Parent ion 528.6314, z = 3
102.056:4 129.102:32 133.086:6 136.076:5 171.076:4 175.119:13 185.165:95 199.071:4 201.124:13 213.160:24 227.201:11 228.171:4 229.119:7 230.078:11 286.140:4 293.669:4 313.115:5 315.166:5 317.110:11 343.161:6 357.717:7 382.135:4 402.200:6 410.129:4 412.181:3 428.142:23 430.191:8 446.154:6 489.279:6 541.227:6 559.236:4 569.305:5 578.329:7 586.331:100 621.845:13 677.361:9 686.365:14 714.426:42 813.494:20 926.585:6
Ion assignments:
y1 +R 175.119
y5 489.279
y6 +P 586.331
y6^2 293.669
y7 +K 714.426
y7^2 357.717
y8 +V 813.494
y9 +L 926.585
y12^2 +GGD 578.329
y13^2 +S 621.845
y14^2 +E 686.365
b2 +LV 213.160
y6-NH3 569.305
y14-H2O^2 677.361
a2 185.165
internal SL 201.124
internal VK 228.171
internal VE 229.119
internal GGD 230.078
internal GDL 286.140
internal GGSL 315.166
internal SGGD 317.110
internal GGDL 343.161
imm E 102.056
Putative peptide: LVESGGDLVKPGGSLR
ID confidence: 85%
Runners-up: LVESGGDLVKPGGSIR [15%]
Mass alone cannot separate the I and L versions.
Modifications: none; Calculated monoisotopic mass: 1582.8679 Da; Mass error: +2.8 ppm; Measured neutral mass: 1582.872 Da; Stretches of unproven order: L1-V2, G5-D7, G12-L15

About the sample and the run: Species: Canis lupus familiaris. Serum from healthy and Leishmania-infected dogs was pooled and processed by enrichment and fractionation to build a DDA spectral library for later SWATH-MS. Experimental condition: material: serum; extract: SCX elution 100 mM NH4HCO3. The protein sample was treated with trypsin for digestion. Instrument = Q Exactive.